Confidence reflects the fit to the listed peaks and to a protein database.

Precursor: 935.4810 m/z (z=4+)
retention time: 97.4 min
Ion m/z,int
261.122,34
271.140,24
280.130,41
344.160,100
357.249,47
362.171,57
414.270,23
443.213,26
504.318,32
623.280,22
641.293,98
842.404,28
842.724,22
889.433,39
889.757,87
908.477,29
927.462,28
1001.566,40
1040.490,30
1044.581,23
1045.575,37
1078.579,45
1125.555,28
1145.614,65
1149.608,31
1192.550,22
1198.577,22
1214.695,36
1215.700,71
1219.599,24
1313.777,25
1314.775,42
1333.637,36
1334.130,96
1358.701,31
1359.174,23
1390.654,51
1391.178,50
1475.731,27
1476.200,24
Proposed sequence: TVNFYVNGEPTLTDVTLITSEADLPDDLYKPGLK
Probability correct: 60%
Observed mass: 3737.895 Da
Fragment annotation: {"y4": 414.270, "y10": 1145.614}

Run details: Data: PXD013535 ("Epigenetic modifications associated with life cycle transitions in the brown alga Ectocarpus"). Organism: Ectocarpus siliculosus. Conditions of this sample: strain: Ec32; material: histones from isolated nuclei; extract: acid-extracted histones, SDS-PAGE gel band, protease digest. Proteins were proteolysed with trypsin. The peptide ions were fragmented by HCD; the mass spectrometer was Q Exactive HF-X.